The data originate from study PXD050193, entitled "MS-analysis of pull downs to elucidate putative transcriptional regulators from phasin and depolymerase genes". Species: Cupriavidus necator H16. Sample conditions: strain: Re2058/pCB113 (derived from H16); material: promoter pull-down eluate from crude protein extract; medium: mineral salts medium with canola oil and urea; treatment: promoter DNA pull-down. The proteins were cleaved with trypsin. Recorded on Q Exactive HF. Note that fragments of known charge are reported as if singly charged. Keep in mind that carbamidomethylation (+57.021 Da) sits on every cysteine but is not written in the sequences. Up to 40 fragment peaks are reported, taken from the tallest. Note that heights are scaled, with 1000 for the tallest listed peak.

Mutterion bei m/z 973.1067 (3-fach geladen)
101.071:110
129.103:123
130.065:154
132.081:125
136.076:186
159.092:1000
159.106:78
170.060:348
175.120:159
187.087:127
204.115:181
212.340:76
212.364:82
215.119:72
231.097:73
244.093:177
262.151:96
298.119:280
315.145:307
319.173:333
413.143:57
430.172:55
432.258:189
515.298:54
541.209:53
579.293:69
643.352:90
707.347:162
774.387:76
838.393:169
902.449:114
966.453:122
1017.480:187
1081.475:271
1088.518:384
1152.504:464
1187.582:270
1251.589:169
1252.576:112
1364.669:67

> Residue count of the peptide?
Residues: 25.

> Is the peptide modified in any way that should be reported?
Yes, it has oxidation on M21.

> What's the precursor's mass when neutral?
2916.298 Da, where the mass equals 3 times (m/z − 1.00728).

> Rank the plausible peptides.
WQDQSGQDKYSTEIVADQMQM(ox)LGSR
Conf.: 0.98
Alternative assignments: n/a

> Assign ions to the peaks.
immonium Q at 101.071; immonium Y at 136.076; immonium W at 159.092; y1+ at 175.120; int TE at 231.097; int QD at 244.093; y2+ at 262.151; b2-NH3+ at 298.119; b2+ at 315.145; y3+ at 319.173; b3-NH3+ at 413.143; b3+ at 430.172; y4+ at 432.258; y5-CH4SO+ at 515.298; b4-NH3+ at 541.209; y5+ at 579.293; y6-CH4SO+ at 643.352; y6+ at 707.347; y7+ at 838.393; y8-CH4SO+ at 902.449; y8+ at 966.453; y9-CH4SO+ at 1017.480; y9+ at 1081.475; y10-CH4SO+ at 1088.518; y11-CH4SO+ at 1187.582; y11+ at 1251.589; y12+ at 1364.669

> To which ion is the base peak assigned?
What appears at m/z 159.092 is immonium W, namely the immonium ion of tryptophan.

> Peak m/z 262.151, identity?
Ion: y2+. m/z: 262.151. Corresponds to the last 2 residues (SR), charge 1+.

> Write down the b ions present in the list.
b2 and b3.